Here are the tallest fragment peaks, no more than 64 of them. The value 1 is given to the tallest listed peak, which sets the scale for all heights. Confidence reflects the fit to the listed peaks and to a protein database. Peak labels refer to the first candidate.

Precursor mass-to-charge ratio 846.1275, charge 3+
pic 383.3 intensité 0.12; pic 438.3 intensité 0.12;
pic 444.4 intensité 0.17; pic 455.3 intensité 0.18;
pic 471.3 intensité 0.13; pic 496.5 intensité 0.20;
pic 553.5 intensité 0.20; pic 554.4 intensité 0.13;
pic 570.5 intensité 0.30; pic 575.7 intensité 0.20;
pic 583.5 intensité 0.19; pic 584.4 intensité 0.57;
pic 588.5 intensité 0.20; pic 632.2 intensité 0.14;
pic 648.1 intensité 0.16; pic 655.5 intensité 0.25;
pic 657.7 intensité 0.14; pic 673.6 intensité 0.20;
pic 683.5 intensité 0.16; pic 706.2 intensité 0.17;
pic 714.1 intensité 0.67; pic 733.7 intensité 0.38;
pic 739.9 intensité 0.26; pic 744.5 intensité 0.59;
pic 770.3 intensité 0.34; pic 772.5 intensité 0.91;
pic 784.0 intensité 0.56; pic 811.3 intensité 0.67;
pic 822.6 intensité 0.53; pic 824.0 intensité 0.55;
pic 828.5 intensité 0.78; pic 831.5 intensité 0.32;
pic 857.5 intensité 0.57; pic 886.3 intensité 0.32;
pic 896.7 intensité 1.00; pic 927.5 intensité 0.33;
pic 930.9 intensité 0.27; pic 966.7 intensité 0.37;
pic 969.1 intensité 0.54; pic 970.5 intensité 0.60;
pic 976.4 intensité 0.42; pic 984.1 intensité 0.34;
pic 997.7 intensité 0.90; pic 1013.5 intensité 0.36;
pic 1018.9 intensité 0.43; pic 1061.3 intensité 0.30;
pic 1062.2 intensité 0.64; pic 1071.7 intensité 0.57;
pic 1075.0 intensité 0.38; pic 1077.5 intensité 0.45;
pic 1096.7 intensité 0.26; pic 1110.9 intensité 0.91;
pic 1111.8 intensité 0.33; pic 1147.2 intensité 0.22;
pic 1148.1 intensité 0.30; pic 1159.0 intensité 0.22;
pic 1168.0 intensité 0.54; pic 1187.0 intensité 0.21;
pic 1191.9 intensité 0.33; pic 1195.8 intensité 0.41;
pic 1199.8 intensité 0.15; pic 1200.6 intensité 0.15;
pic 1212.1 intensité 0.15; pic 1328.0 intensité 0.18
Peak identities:
- y_3, 383.3
- y_4, 496.5
- y_5, 553.5
- y_8, 896.7
- y_9, 997.7
- y_10, 1110.9
- y_14++, 733.7
- y_15++, 784.0
- y_22++, 1168.0
- b_6, 673.6
- b_7, 744.5
- b_8, 857.5
- b_10, 1071.7
- b_12, 1199.8
- b_14++, 714.1
- b_21++, 1077.5
- b_23++, 1191.9
- y_22-H2O++, 1159.0
- b_13-H2O++ or b_6-H2O, 655.5
- y_10 iso1, 1111.8
Interpretation: AMLEDLAILTGAQVITDDLGLDLK[+8.0142]
Confidence in the match: 0.99
Mods: a heavy SILAC label on K24; Precursor error: +0.4 ppm; Intensity explained: 39%; Backbone bonds with an ion: 14 of 23; Species: Staphylococcus aureus; Measured neutral mass: 2535.361 Da; Order not shown by the fragments: A1-M2, L3-L6, G11-A12, Q13-V14, D17-L19, D22-L23

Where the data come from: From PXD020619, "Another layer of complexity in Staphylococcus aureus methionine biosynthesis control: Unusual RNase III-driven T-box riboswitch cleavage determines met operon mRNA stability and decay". Sample origin: Staphylococcus aureus subsp. aureus str. Newman. Experimental condition: strain: Newman; material: cells; medium: chemically defined medium without methionine; treatment: methionine addition after methionine deprivation; dose: 10 mM methionine. Cleavage enzyme: trypsin. Low-resolution MS/MS; allow 0.5 m/z on fragment masses.